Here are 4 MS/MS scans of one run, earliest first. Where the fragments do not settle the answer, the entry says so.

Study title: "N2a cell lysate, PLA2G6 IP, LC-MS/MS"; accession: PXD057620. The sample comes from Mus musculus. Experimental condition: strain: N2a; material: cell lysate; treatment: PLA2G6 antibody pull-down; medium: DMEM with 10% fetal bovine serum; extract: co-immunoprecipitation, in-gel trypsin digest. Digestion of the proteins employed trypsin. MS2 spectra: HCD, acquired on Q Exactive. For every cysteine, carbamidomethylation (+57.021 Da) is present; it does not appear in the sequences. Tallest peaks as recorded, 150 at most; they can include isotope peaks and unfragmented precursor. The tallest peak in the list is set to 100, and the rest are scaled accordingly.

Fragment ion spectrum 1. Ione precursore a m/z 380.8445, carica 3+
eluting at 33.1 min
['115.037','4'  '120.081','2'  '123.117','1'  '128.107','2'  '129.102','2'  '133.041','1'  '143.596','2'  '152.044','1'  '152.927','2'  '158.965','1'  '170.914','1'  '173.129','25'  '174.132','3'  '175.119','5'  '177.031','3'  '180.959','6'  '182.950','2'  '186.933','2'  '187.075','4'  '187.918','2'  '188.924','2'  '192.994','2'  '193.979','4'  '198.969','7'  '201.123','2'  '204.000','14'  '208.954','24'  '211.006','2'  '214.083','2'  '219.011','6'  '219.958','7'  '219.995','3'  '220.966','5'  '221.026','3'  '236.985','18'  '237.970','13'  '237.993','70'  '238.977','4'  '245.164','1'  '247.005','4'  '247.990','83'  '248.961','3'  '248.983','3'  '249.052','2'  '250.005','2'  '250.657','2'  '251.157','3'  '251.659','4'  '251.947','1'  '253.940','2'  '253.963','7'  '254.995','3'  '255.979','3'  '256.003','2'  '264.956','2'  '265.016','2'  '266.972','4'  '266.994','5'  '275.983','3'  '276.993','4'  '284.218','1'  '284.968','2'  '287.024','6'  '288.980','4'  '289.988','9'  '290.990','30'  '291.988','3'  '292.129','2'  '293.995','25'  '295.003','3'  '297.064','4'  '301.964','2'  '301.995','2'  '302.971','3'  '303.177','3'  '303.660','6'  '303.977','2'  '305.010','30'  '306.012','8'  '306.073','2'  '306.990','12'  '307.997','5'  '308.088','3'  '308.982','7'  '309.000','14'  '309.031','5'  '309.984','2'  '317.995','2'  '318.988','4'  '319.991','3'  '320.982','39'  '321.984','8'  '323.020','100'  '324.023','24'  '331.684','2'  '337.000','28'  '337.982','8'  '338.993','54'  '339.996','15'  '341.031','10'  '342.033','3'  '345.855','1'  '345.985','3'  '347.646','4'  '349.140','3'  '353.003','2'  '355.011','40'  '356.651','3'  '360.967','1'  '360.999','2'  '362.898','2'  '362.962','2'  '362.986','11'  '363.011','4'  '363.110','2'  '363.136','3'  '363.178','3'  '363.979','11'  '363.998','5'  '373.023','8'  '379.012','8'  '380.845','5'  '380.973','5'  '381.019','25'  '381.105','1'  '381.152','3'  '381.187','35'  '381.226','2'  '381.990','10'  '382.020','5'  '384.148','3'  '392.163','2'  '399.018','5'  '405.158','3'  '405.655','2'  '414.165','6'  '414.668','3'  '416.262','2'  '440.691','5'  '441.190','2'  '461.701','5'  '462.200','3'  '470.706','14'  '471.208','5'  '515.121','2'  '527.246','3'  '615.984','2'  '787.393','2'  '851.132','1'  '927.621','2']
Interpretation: SILDEELQR plus a calcium ion in place of two protons (+37.947 Da), site not determined
Estimated probability: 40%
Other contenders: none
Ions assigned: 175.119 -> y1, 303.177 -> y2, 416.262 -> y3, 292.129 -> y4^2, 356.651 -> y5^2, 414.165 -> y6^2, 470.706 -> y7^2, 527.246 -> y8^2, 201.123 -> b2, 347.646 -> y5-H2O^2, 405.158 -> y6-H2O^2, 405.655 -> y6-NH3^2, 461.701 -> y7-H2O^2, 173.129 -> a2, 380.845 -> parent^3, 174.132 -> a2 M+1, 414.668 -> y6^2 M+1, 462.200 -> y7-H2O^2 M+1, 471.208 -> y7^2 M+1

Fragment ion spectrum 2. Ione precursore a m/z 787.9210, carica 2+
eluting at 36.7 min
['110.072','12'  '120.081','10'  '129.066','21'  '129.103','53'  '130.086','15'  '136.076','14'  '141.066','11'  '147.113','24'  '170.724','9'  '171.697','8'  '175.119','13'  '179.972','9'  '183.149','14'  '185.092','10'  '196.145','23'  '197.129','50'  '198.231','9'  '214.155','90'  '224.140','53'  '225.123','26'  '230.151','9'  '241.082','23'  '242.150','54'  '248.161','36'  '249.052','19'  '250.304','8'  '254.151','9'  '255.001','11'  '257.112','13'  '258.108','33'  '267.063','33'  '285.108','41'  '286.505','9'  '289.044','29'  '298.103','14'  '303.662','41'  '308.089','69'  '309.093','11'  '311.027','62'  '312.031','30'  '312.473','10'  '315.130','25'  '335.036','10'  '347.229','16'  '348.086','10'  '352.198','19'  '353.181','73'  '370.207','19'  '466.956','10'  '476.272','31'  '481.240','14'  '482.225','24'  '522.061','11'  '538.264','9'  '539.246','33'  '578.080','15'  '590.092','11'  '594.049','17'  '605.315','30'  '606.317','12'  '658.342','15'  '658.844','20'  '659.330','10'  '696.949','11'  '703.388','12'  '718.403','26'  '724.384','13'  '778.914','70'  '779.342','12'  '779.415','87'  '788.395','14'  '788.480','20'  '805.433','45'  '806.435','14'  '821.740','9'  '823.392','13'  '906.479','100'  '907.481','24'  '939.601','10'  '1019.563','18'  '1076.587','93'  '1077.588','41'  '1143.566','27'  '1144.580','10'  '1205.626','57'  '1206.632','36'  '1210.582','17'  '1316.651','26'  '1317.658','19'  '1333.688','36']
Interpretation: QLQEGLTSIEEVTK
Estimated probability: 99%
Other contenders: none
From protein: Plectin (Plec, Q9QXS1)
Position in protein: 4054-4067
Ions assigned: 147.113 -> y1, 248.161 -> y2, 347.229 -> y3, 476.272 -> y4, 605.315 -> y5, 718.403 -> y6, 805.433 -> y7, 906.479 -> y8, 1019.563 -> y9, 1076.587 -> y10, 1205.626 -> y11, 1333.688 -> y12, 242.150 -> b2, 370.207 -> b3, 129.103 -> y1-H2O, 130.086 -> y1-NH3, 230.151 -> y2-H2O, 1316.651 -> y12-NH3, 658.342 -> y12-H2O^2, 224.140 -> b2-H2O, 225.123 -> b2-NH3, 352.198 -> b3-H2O, 353.181 -> b3-NH3, 481.240 -> b4-H2O, 482.225 -> b4-NH3, 538.264 -> b5-H2O, 539.246 -> b5-NH3, 214.155 -> a2, 778.914 -> parent-H2O^2, 258.108 -> internal QE, 315.130 -> internal QEG, 606.317 -> y5 M+1, 658.844 -> y12-H2O^2 M+1, 779.415 -> parent-H2O^2 M+1, 806.435 -> y7 M+1, 907.481 -> y8 M+1, 1077.588 -> y10 M+1, 1206.632 -> y11 M+1, 1317.658 -> y12-NH3 M+1

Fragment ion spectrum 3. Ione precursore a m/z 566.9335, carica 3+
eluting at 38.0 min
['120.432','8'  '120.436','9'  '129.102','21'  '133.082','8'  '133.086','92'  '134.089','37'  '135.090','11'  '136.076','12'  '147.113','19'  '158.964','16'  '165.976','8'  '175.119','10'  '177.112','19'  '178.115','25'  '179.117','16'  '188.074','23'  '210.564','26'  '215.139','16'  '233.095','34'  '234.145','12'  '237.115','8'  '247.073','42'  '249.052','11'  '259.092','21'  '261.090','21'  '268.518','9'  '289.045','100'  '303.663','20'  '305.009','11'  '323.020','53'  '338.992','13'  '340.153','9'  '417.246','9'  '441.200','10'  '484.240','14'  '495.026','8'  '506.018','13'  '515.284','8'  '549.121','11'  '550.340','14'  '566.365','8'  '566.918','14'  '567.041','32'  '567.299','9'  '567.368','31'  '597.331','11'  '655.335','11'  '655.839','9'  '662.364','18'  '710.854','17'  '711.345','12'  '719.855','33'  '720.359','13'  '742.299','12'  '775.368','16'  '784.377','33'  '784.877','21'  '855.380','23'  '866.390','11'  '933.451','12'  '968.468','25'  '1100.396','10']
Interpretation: MEEEVLLLEDQNSK + a sodium ion in place of a proton (+21.982 Da) (site open)
Estimated probability: 90%
Other contenders: none
From protein: Myosin-10 (Myh10, Q61879)
Position in protein: 983-996
Ions assigned: 147.113 -> y1, 234.145 -> y2, 742.299 -> y6, 855.380 -> y7, 968.468 -> y8, 655.335 -> y11^2, 719.855 -> y12^2, 784.377 -> y13^2, 261.090 -> b2, 129.102 -> y1-H2O, 710.854 -> y12-H2O^2, 711.345 -> y12-NH3^2, 775.368 -> y13-H2O^2, 233.095 -> a2, 655.839 -> y11^2 M+1, 720.359 -> y12^2 M+1, 784.877 -> y13^2 M+1

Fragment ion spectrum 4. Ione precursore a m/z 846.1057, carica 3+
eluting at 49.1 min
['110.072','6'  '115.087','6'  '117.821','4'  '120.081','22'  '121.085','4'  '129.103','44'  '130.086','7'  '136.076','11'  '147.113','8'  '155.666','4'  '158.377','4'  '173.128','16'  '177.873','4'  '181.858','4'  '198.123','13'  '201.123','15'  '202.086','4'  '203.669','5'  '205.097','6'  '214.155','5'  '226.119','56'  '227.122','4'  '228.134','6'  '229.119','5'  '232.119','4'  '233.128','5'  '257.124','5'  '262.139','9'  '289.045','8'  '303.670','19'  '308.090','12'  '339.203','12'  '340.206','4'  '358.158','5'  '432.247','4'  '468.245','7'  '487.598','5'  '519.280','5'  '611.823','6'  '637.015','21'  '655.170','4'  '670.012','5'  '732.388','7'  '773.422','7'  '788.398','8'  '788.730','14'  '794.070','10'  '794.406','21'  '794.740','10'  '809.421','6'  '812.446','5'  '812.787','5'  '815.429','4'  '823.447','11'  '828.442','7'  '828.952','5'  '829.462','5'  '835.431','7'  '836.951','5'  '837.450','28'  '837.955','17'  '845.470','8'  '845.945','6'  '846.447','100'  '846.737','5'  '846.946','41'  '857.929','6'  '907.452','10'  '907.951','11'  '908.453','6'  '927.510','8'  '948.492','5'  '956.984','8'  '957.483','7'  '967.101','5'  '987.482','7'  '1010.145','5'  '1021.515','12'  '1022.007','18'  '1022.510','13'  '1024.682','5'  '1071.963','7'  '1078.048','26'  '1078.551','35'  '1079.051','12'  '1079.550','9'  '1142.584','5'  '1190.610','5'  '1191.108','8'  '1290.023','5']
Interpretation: GVPQIEVTFDIDANGILNVSAVDK + a sodium ion in place of a proton (+21.982 Da) (site open)
Estimated probability: 40%
Other contenders: none
Ions assigned: 147.113 -> y1, 262.139 -> y2, 432.247 -> y4, 519.280 -> y5, 732.388 -> y7, 907.452 -> y17^2, 956.984 -> y18^2, 1021.515 -> y19^2, 1078.048 -> y20^2, 1190.610 -> y22^2, 794.070 -> y22^3, 130.086 -> y1-NH3, 828.442 -> y8-NH3, 129.103 -> a2, 339.203 -> internal PQI, 468.245 -> internal PQIE, 120.081 -> F immonium, 121.085 -> F immonium M+1, 340.206 -> internal PQI M+1, 794.406 -> y22^3 M+1, 794.740 -> y22^3 M+2, 907.951 -> y17^2 M+1, 908.453 -> y17^2 M+2, 957.483 -> y18^2 M+1, 1078.551 -> y20^2 M+1, 1079.051 -> y20^2 M+2, 1079.550 -> y20^2 M+3, 1191.108 -> y22^2 M+1